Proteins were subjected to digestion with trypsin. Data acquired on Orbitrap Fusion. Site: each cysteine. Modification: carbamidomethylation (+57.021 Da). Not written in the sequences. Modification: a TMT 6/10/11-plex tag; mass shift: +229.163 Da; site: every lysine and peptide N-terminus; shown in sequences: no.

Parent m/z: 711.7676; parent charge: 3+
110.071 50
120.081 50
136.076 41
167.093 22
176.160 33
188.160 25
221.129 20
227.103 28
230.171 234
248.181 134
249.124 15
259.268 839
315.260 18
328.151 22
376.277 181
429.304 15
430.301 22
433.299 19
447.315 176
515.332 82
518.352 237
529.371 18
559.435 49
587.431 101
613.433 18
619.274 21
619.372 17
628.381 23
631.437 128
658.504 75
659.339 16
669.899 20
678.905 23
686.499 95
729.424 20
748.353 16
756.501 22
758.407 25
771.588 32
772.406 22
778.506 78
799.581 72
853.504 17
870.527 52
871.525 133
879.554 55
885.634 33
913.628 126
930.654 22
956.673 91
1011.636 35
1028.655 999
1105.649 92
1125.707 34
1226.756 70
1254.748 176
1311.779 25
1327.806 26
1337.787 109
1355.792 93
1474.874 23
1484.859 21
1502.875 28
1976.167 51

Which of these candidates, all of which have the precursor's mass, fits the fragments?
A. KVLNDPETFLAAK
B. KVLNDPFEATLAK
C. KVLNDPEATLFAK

Answer: A
In terms of matched b and y ions, the counts are 16 for A, 9 for B and 11 for C.

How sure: near certain, 99%
Fragment matches: 1028.655 = b5 | 518.352 = y3 | 230.171 = cleaved tag | 376.277 = y1 | 447.315 = y2 | 1254.748 = b7 | 631.437 = y4 | 913.628 = b4 | 1337.787 = b8-H2O | 587.431 = b1 | 686.499 = b2 | 1355.792 = b8 | 1105.649 = y8 | 778.506 = y5 | 658.504 = a2 | 799.581 = b3 | 1226.756 = a7 | 879.554 = y6 | 120.081 = imm F | 559.435 = a1 | 1011.636 = b5-NH3 | 1125.707 = b6 | 885.634 = a4 | 771.588 = a3 | 227.103 = int PE | 1502.875 = b9 | 1327.806 = a8 | 1474.874 = a9 | 328.151 = int PET | 1484.859 = b9-H2O | 221.129 = int TF-CO | 619.372 = b7-NH3²⁺ | 659.339 = int PETFLA | 249.124 = int TF | 429.304 = y2-H2O